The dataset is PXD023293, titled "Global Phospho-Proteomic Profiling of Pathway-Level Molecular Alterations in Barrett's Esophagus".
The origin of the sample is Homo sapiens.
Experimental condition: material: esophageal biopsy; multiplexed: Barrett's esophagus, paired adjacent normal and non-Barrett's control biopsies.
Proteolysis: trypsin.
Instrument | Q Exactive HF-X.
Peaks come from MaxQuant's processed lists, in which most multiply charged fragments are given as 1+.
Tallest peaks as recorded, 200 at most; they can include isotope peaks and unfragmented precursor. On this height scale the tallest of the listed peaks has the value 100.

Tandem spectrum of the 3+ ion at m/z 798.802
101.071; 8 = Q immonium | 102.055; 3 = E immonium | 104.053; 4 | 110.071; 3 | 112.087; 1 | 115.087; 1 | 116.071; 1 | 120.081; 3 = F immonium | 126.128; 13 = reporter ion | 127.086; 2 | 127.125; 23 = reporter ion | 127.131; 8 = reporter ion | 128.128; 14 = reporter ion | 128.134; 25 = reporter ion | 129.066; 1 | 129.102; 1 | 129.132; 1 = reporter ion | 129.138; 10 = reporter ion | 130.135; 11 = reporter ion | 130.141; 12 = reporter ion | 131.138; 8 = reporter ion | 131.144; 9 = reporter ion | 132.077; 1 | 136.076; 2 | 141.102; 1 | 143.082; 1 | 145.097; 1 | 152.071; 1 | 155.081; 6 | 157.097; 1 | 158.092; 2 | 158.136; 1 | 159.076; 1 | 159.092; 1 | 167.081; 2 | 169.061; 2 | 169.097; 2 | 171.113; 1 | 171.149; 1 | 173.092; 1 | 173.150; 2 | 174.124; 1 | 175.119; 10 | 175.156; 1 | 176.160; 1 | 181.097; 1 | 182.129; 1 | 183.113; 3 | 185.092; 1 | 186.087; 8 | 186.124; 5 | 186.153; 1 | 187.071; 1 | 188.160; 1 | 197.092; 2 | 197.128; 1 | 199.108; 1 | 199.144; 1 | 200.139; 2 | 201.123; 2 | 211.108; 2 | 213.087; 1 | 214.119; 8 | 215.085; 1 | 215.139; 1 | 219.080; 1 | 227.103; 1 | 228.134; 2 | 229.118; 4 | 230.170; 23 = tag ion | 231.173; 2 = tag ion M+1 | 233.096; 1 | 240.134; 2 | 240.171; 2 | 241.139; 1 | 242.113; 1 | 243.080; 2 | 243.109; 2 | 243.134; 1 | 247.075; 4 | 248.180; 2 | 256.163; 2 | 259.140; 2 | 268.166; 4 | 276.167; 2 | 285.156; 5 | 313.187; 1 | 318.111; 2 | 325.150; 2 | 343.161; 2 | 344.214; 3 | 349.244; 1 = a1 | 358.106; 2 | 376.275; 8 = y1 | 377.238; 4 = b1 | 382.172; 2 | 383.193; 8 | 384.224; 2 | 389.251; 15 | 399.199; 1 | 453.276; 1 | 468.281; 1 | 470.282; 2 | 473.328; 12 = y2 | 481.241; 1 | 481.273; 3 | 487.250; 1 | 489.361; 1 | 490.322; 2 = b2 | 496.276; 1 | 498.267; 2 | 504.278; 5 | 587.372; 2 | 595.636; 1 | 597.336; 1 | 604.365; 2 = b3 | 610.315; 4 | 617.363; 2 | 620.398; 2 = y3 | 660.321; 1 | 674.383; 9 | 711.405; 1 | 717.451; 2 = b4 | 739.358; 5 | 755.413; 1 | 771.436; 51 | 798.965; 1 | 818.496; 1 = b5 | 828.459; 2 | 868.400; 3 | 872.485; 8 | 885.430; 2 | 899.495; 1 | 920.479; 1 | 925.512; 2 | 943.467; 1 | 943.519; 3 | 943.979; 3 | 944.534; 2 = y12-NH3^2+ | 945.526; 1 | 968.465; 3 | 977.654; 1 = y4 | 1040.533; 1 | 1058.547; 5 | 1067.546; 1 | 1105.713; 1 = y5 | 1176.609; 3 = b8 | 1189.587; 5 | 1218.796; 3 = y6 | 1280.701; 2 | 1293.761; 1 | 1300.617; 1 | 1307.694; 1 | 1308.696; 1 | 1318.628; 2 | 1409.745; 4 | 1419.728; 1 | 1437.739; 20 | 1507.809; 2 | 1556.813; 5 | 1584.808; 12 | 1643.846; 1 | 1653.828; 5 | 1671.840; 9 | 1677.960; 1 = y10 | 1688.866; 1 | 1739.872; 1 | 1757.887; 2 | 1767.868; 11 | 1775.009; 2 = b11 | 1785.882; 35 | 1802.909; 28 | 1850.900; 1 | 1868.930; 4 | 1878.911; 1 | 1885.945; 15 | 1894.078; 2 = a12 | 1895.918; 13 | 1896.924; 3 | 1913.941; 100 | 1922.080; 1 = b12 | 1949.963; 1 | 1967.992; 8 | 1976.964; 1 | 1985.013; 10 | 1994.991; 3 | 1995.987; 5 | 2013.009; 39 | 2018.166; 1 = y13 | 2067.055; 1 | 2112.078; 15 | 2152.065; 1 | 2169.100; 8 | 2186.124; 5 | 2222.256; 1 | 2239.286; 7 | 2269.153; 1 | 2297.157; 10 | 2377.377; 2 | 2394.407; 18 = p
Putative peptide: (tmt)-FLNLTENDIQK(tmt)FPK(tmt)
Estimated confidence: 0.90
Lower-ranked matches: -
Molecular formula: C103[13C]12H183N22[15N]3O29
Theoretical neutral mass: 2393.3927 Da
Share of listed intensity explained: 25%